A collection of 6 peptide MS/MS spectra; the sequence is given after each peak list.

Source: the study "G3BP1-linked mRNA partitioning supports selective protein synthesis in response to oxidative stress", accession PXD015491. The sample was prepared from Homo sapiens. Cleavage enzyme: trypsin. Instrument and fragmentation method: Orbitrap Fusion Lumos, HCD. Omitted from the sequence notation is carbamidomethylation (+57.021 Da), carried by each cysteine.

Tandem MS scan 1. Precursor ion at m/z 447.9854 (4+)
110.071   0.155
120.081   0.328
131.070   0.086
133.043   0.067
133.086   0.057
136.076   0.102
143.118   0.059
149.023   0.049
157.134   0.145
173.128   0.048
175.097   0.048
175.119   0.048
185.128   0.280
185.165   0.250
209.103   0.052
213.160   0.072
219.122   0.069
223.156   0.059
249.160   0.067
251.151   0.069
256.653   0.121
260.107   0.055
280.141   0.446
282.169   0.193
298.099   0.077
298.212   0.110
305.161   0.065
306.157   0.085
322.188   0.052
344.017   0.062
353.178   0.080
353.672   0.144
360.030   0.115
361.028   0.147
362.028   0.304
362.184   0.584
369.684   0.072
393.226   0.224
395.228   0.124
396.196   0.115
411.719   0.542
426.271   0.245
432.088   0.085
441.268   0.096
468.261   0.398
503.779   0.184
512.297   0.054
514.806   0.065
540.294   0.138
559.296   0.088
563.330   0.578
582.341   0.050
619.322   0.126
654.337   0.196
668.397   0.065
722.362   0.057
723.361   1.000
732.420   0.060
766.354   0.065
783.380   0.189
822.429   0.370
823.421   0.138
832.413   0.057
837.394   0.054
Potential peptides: {"AAHIFNEALVCHQIR[+10.0083]": "99%"}
Mods: a heavy SILAC label on R15
Cleavages seen: 12 of 14
Species: Homo sapiens
Ion assignments:
* 185.128 = y1+
* 298.212 = y2+
* 426.271 = y3+
* 563.330 = y4+
* 282.169 = y4++
* 723.361 = y5+
* 362.184 = y5++
* 822.429 = y6+
* 411.719 = y6++
* 468.261 = y7++
* 503.779 = y8++
* 280.141 = b3+
* 393.226 = b4+
* 540.294 = b5+
* 654.337 = b6+
* 783.380 = b7+
* 353.672 = y5-NH3++
* 559.296 = y9-H2O++
* 766.354 = b7-NH3+
* 837.394 = b8-NH3+
* 512.297 = a5+
* 185.165 = internal-LV-CO
* 209.103 = internal-AH
* 213.160 = internal-LV
* 223.156 = internal-HI-CO
* 251.151 = internal-HI
* 260.107 = internal-VC
* 298.099 = internal-CH
* 322.188 = internal-AHI
* 110.071 = imm H
* 120.081 = imm F
* 133.043 = imm C(cam)

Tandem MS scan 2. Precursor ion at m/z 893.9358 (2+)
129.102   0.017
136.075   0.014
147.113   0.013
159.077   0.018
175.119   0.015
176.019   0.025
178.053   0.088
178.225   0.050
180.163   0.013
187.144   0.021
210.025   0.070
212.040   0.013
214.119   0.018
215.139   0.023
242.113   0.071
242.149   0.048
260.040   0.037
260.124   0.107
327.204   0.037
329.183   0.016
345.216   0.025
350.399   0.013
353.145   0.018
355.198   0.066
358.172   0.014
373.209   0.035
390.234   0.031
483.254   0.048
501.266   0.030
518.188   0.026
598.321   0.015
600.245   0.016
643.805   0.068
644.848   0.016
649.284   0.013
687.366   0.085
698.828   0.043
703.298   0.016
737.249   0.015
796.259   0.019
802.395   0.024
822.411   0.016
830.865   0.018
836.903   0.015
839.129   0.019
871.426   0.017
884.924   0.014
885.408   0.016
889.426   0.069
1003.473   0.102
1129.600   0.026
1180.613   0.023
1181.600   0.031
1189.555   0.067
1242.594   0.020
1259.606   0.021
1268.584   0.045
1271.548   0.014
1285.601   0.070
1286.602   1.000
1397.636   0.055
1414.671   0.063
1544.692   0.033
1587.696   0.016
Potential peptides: {"TGTLQPWNSDSTLNSR[+10.0083]": "99%"}
Mods: a heavy SILAC label on R16
Cleavages seen: 9 of 15
Species: Homo sapiens
Ion assignments:
* 687.366 = y6+
* 802.395 = y7+
* 889.426 = y8+
* 1003.473 = y9+
* 1189.555 = y10+
* 1286.602 = y11+
* 643.805 = y11++
* 1414.671 = y12+
* 159.077 = b2+
* 260.124 = b3+
* 373.209 = b4+
* 501.266 = b5+
* 598.321 = b6+
* 1268.584 = y11-H2O+
* 1397.636 = y12-NH3+
* 698.828 = y12-H2O++
* 242.113 = b3-H2O+
* 355.198 = b4-H2O+
* 483.254 = b5-H2O+
* 1271.548 = b12-NH3+
* 345.216 = a4+
* 884.924 = precursor-H2O++
* 187.144 = internal-TL-CO
* 215.139 = internal-TL
* 242.149 = internal-LQ
* 329.183 = internal-TLN
* 600.245 = internal-PWNSD

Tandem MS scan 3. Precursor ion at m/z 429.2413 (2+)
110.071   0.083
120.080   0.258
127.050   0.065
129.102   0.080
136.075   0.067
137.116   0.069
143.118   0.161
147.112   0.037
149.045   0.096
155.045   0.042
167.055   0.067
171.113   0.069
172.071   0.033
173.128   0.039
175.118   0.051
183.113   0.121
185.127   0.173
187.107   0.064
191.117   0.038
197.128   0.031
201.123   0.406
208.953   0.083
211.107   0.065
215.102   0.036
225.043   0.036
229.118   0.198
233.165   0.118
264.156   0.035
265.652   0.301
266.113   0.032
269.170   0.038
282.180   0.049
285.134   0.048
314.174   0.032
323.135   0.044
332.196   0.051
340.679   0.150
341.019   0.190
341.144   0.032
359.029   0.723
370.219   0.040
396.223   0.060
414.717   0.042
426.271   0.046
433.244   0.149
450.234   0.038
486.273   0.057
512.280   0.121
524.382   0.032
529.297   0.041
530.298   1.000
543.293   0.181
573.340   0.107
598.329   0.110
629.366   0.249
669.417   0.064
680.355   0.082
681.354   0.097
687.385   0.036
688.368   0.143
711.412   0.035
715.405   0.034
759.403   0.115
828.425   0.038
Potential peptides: {"EVVPTFR[+10.0083]": "99%"}
Mods: a heavy SILAC label on R7
Cleavages seen: 5 of 6
Species: Homo sapiens
Ion assignments:
* 185.127 = y1+
* 332.196 = y2+
* 433.244 = y3+
* 530.298 = y4+
* 265.652 = y4++
* 629.366 = y5+
* 229.118 = b2+
* 711.412 = y6-NH3+
* 211.107 = b2-H2O+
* 201.123 = a2+
* 197.128 = internal-VP
* 120.080 = imm F

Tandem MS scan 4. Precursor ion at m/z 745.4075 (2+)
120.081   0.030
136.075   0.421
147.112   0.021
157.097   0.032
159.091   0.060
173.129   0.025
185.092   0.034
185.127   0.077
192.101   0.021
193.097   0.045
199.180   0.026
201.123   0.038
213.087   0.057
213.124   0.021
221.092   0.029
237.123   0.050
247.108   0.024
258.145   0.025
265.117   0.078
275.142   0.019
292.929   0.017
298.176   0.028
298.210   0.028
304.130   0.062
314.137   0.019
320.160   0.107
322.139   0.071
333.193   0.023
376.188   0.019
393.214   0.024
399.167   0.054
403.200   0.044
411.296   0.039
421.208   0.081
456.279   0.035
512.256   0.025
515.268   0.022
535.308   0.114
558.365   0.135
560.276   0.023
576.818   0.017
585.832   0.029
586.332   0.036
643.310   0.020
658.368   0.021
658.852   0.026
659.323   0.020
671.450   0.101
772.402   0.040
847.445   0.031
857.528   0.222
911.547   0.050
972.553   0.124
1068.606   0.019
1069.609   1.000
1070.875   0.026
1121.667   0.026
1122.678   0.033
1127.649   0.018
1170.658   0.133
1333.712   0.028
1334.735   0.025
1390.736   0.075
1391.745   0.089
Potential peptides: {"VGYTPDWIFLLR[+10.0083]": "99%"}
Mods: a heavy SILAC label on R12
Cleavages seen: 11 of 11
Ion assignments:
* 185.127 = y1+
* 298.210 = y2+
* 411.296 = y3+
* 558.365 = y4+
* 671.450 = y5+
* 857.528 = y6+
* 972.553 = y7+
* 1069.609 = y8+
* 535.308 = y8++
* 1170.658 = y9+
* 585.832 = y9++
* 1333.712 = y10+
* 1390.736 = y11+
* 157.097 = b2+
* 320.160 = b3+
* 421.208 = b4+
* 576.818 = y9-H2O++
* 658.852 = y10-NH3++
* 403.200 = b4-H2O+
* 393.214 = a4+
* 185.092 = internal-PD-CO
* 193.097 = internal-GY-CO
* 213.087 = internal-PD
* 221.092 = internal-GY
* 237.123 = internal-YT-CO
* 247.108 = internal-YT-H2O
* 265.117 = internal-YT
* 304.130 = internal-GYT-H2O
* 314.137 = internal-TPD
* 322.139 = internal-GYT
* 399.167 = internal-PDW
* 659.323 = internal-PDWIF
* 772.402 = internal-PDWIFL
* 120.081 = imm F
* 136.075 = imm Y
* 159.091 = imm W
* 586.332 = y9++ isotope
* 1391.745 = y11+ isotope

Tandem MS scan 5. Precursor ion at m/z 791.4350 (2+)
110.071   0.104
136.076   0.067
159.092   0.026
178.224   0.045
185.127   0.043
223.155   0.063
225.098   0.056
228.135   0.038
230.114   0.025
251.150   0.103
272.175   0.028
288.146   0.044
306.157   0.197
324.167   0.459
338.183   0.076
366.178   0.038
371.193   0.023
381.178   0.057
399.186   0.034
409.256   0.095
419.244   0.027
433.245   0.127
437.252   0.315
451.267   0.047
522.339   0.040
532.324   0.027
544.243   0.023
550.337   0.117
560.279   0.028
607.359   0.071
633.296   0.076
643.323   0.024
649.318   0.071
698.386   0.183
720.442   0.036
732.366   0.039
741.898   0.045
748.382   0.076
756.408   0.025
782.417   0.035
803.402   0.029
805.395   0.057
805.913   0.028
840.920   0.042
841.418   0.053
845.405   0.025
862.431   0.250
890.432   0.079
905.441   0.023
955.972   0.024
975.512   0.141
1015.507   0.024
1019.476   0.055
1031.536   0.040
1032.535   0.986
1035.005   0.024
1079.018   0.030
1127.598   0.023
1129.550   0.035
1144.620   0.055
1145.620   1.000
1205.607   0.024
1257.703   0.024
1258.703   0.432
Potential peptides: {"VSHLLGINVTDFTR[+10.0083]": "99%"}
Mods: a heavy SILAC label on R14
Cleavages seen: 11 of 13
Species: Homo sapiens
Ion assignments:
* 185.127 = y1+
* 433.245 = y3+
* 649.318 = y5+
* 748.382 = y6+
* 862.431 = y7+
* 975.512 = y8+
* 1032.535 = y9+
* 1145.620 = y10+
* 1258.703 = y11+
* 698.386 = y12++
* 741.898 = y13++
* 324.167 = b3+
* 437.252 = b4+
* 550.337 = b5+
* 607.359 = b6+
* 720.442 = b7+
* 845.405 = y7-NH3+
* 1015.507 = y9-NH3+
* 306.157 = b3-H2O+
* 419.244 = b4-H2O+
* 532.324 = b5-H2O+
* 409.256 = a4+
* 522.339 = a5+
* 223.155 = internal-HL-CO
* 225.098 = internal-SH
* 228.135 = internal-IN
* 251.150 = internal-HL
* 338.183 = internal-SHL
* 451.267 = internal-SHLL
* 110.071 = imm H

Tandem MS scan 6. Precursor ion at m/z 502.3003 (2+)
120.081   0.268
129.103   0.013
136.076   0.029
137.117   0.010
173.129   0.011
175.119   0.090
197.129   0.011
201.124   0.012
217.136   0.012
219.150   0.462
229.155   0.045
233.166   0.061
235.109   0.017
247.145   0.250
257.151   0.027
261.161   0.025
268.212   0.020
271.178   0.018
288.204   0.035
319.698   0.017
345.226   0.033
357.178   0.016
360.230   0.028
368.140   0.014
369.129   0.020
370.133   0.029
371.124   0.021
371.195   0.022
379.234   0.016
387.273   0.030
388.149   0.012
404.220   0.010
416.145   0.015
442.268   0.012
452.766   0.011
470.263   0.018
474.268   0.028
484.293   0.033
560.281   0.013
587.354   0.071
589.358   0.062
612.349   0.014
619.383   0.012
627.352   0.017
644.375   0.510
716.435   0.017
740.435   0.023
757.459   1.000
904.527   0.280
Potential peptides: {"VFLE[+14.0157]NVIR": "90%"}
Mods: methylation on E4
Cleavages seen: 6 of 7
Species: Homo sapiens
Ion assignments:
* 175.119 = y1+
* 288.204 = y2+
* 387.273 = y3+
* 644.375 = y5+
* 757.459 = y6+
* 379.234 = y6++
* 904.527 = y7+
* 452.766 = y7++
* 247.145 = b2+
* 360.230 = b3+
* 271.178 = y2-NH3+
* 484.293 = y4-NH3+
* 627.352 = y5-NH3+
* 740.435 = y6-NH3+
* 219.150 = a2+
* 229.155 = internal-LE[+14.0157]-CO
* 233.166 = internal-FL-CO
* 257.151 = internal-LE[+14.0157]
* 261.161 = internal-FL
* 357.178 = internal-E[+14.0157]NV
* 371.195 = internal-LE[+14.0157]N
* 404.220 = internal-FLE[+14.0157]
* 470.263 = internal-LE[+14.0157]NV
* 120.081 = imm F